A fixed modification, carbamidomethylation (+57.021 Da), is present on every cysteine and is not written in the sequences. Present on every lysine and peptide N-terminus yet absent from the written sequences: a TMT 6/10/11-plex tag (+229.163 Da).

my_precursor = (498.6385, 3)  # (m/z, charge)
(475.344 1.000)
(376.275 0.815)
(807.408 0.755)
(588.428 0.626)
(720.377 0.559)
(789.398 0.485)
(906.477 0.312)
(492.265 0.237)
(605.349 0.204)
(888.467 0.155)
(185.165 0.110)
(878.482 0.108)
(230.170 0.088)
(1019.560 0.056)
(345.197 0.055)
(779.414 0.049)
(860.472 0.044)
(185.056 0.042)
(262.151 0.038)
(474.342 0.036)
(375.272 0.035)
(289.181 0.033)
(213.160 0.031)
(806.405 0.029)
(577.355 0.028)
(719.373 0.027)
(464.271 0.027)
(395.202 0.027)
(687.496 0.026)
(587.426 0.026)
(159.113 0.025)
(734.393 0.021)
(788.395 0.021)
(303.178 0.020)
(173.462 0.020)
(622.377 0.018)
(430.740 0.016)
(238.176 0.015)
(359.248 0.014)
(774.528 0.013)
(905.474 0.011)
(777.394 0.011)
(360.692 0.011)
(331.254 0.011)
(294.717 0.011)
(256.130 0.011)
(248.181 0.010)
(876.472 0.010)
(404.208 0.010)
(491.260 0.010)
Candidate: DFIDSVLVK
Est. probability: 99%
Chemical formula: C64[13C]8H118N12[15N]2O19 | Precursor mass error: +2.0 ppm | Backbone bonds with an ion: 8 of 8 | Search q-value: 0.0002 | Precursor neutral mass: 1492.894 Da | Order taken from the database: none
Peak annotations:
(475.344 1.000) (y2)
(376.275 0.815) (y1)
(807.408 0.755) (b5)
(588.428 0.626) (y3)
(720.377 0.559) (b4)
(789.398 0.485) (b5-H2O)
(906.477 0.312) (b6)
(492.265 0.237) (b2)
(605.349 0.204) (b3)
(888.467 0.155) (b6-H2O)
(185.165 0.110) (int. VL-CO)
(878.482 0.108) (a6)
(230.170 0.088) (tag ion)
(1019.560 0.056) (b7)
(345.197 0.055) (b1)
(779.414 0.049) (a5)
(860.472 0.044) (unassigned)
(185.056 0.042) (unassigned)
(262.151 0.038) (unassigned)
(474.342 0.036) (unassigned)
(375.272 0.035) (unassigned)
(289.181 0.033) (unassigned)
(213.160 0.031) (int. VL)
(806.405 0.029) (unassigned)
(577.355 0.028) (a3)
(719.373 0.027) (unassigned)
(464.271 0.027) (a2)
(395.202 0.027) (unassigned)
(687.496 0.026) (y4)
(587.426 0.026) (unassigned)
(159.113 0.025) (unassigned)
(734.393 0.021) (unassigned)
(788.395 0.021) (unassigned)
(303.178 0.020) (unassigned)
(173.462 0.020) (unassigned)
(622.377 0.018) (unassigned)
(430.740 0.016) (unassigned)
(238.176 0.015) (y2++)
(359.248 0.014) (y1-NH3)
(774.528 0.013) (y5)
(905.474 0.011) (unassigned)
(777.394 0.011) (unassigned)
(360.692 0.011) (unassigned)
(331.254 0.011) (unassigned)
(294.717 0.011) (y3++)
(256.130 0.011) (unassigned)
(248.181 0.010) (unassigned)
(876.472 0.010) (unassigned)
(404.208 0.010) (unassigned)
(491.260 0.010) (unassigned)

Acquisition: The sample was obtained from Homo sapiens. Conditions of this sample: material: sperm from semen; clinical group: normal. The digestion used trypsin. MS instrument: Orbitrap Fusion | fragmentation: HCD.